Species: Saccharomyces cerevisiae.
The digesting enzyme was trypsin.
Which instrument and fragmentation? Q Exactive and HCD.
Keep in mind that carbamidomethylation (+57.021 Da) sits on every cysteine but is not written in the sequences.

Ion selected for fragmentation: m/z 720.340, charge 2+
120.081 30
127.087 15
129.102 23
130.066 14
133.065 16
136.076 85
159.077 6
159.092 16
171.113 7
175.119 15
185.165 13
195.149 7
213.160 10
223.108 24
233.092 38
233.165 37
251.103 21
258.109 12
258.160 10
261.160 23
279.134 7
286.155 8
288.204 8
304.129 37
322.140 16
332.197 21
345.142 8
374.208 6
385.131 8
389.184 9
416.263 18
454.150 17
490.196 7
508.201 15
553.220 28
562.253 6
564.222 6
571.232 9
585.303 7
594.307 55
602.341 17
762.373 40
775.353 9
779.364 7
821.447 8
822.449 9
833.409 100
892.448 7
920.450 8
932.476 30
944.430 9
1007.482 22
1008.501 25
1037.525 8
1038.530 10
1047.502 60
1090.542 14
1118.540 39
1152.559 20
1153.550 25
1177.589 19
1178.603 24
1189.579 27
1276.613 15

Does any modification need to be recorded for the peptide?
No, nothing to report.

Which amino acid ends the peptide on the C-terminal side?
Residue: arginine (R).

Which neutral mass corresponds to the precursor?
It comes to 1438.665 Da, via (m/z − 1.00728) × 2.

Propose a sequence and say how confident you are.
{"YSAADVACWGALR": "99%"}

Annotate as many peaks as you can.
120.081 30 n/a
127.087 15 n/a
129.102 23 n/a
130.066 14 n/a
133.065 16 n/a
136.076 85 immonium Y
159.077 6 int. SA
159.092 16 immonium W
171.113 7 int. VA
175.119 15 y1
185.165 13 n/a
195.149 7 n/a
213.160 10 n/a
223.108 24 a2
233.092 38 b2-H2O
233.165 37 n/a
251.103 21 b2
258.109 12 int. AAD
258.160 10 n/a
261.160 23 n/a
279.134 7 n/a
286.155 8 n/a
288.204 8 y2
304.129 37 b3-H2O
322.140 16 b3
332.197 21 n/a
345.142 8 int. SAAD
374.208 6 n/a
385.131 8 n/a
389.184 9 n/a
416.263 18 y4
454.150 17 n/a
490.196 7 b5-H2O
508.201 15 b5
553.220 28 n/a
562.253 6 n/a
564.222 6 n/a
571.232 9 n/a
585.303 7 n/a
594.307 55 n/a
602.341 17 y5
762.373 40 y6
775.353 9 n/a
779.364 7 n/a
821.447 8 n/a
822.449 9 n/a
833.409 100 y7
892.448 7 n/a
920.450 8 n/a
932.476 30 y8
944.430 9 n/a
1007.482 22 n/a
1008.501 25 n/a
1037.525 8 n/a
1038.530 10 n/a
1047.502 60 y9
1090.542 14 n/a
1118.540 39 y10
1152.559 20 n/a
1153.550 25 n/a
1177.589 19 n/a
1178.603 24 n/a
1189.579 27 y11
1276.613 15 y12

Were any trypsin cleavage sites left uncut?
There are none.

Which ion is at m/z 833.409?
m/z 833.409: y7, the last 7 residues (ACWGALR), charge 1+.